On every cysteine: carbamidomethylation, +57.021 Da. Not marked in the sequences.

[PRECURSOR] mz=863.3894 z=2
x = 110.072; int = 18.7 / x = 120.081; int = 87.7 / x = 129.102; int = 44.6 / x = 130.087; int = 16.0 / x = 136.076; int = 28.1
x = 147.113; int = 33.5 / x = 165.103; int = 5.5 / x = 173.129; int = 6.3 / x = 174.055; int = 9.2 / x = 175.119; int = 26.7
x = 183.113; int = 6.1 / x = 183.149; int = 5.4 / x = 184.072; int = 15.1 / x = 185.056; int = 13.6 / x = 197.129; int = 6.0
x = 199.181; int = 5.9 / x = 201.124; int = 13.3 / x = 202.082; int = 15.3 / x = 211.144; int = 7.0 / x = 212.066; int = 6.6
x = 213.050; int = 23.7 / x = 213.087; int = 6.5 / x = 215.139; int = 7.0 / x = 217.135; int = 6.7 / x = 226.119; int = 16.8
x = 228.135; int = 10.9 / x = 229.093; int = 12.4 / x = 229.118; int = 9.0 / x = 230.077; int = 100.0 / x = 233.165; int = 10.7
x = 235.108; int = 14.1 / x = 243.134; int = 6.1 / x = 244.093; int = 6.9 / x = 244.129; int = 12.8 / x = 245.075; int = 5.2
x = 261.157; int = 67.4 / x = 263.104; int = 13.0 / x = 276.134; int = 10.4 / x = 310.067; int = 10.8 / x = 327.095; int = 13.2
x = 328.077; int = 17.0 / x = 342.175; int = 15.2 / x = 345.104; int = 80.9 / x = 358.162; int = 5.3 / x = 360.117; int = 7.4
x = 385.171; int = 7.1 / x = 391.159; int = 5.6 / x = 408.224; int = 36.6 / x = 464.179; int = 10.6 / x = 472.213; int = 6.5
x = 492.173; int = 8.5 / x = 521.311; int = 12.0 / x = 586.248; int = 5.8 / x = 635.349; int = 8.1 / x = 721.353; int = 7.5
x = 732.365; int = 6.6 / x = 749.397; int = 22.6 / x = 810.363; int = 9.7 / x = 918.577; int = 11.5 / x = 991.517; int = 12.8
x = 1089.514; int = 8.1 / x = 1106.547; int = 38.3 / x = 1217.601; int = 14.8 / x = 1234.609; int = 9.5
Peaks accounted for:
immonium F 120.081
y1-H2O 129.102
y1-NH3 130.087
y1 147.113
a2 202.082
b2-H2O 212.066
b2-NH3 213.050
internal EL-CO 215.139
internal LN 228.135
internal NN 229.093
b2 230.077
internal DF-CO 235.108
internal EL 243.134
internal QD 244.093
y2-NH3 244.129
internal DE 245.075
y2 261.157
internal DF 263.104
internal FQ 276.134
b3-H2O 327.095
b3-NH3 328.077
internal LNN 342.175
b3 345.104
internal DEL 358.162
internal DFQ 391.159
y3 408.224
a4 464.179
b4 492.173
y4 521.311
y5 635.349
y6-NH3 732.365
y6 749.397
y8 991.517
y9-NH3 1089.514
y9 1106.547
y10 1234.609
Leading candidate: NDDFQDELNNLFNK, confident, 99%
Modifications: none
Monoisotopic mass: 1724.7642 Da
Mass error: +0.0 ppm

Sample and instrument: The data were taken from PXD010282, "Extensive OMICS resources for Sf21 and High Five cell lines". The study's record names Spodoptera frugiperda and Trichoplusia ni. Sample conditions: strain: Sf21; material: cells; extract: tryptic peptides, high pH reversed-phase prefractionated; method: MaxQuant Andromeda peak list, HCD FTMS. Proteins were subjected to digestion with trypsin. The peak lists were processed by MaxQuant, which moves fragments of known charge to their 1+ m/z.